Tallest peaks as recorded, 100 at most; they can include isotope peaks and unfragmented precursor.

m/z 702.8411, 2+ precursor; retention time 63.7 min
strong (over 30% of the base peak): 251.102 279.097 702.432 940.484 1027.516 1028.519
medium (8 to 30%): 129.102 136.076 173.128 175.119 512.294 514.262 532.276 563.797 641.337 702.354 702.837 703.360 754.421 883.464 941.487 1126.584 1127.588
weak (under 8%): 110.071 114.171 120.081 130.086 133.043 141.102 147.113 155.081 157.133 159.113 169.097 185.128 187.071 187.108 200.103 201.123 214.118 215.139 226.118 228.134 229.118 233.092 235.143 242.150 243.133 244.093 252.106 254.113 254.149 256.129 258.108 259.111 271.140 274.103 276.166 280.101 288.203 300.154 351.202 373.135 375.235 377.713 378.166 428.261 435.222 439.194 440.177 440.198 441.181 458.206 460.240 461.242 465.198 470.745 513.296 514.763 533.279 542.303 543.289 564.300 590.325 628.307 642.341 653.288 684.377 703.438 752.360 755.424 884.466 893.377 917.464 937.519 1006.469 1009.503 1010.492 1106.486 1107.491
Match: DYVSGELEHVTR (99%)
Mods: none
Formula: C60H93N17O22
Share of listed intensity explained: 65%
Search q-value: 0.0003
Species: Bos taurus
Observed mass: 1403.668 Da
Cleavage: one end was not made by the enzyme
Peak assignments: imm. H at 110.071, imm. Y at 136.076, int. VS-CO at 159.113, int. VS-H2O at 169.097, int. VT-CO at 173.128, y(1)+ at 175.119, int. GE at 187.071, int. VS at 187.108, int. VT at 201.123, int. EL-CO at 215.139, int. EL at 243.133, a(2)+ at 251.102, a(2)+ isotope at 252.106, int. SGE at 274.103, y(2)+ at 276.166, b(2)+ at 279.097, b(2)+ isotope at 280.101, int. GEL at 300.154, y(3)+ at 375.235, y(6)++ at 377.713, b(3)+ at 378.166, b(4)+ at 465.198, y(8)++ at 470.745, y(4)+ at 512.294, y(4)+ isotope at 513.296, y(9)++ at 514.262, y(9)++ isotope at 514.763, y(10)++ at 563.797, y(10)++ isotope at 564.300, y(5)+ at 641.337, y(5)+ isotope at 642.341, prec++ at 702.837, y(6)+ at 754.421, y(6)+ isotope at 755.424, y(7)+ at 883.464, y(7)+ isotope at 884.466, y(8)+ at 940.484, y(8)+ isotope at 941.487, y(9)-H2O+ at 1009.503, y(9)-NH3+ at 1010.492, y(9)+ at 1027.516, y(9)+ isotope at 1028.519, y(10)+ at 1126.584, y(10)+ isotope at 1127.588

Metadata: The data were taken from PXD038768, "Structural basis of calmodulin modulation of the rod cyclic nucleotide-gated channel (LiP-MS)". The sample is from Bos taurus. Conditions of this sample: material: rod outer segment membranes. Digestion: trypsin. The peptide ions were fragmented by HCD; the mass spectrometer was Orbitrap Exploris 480.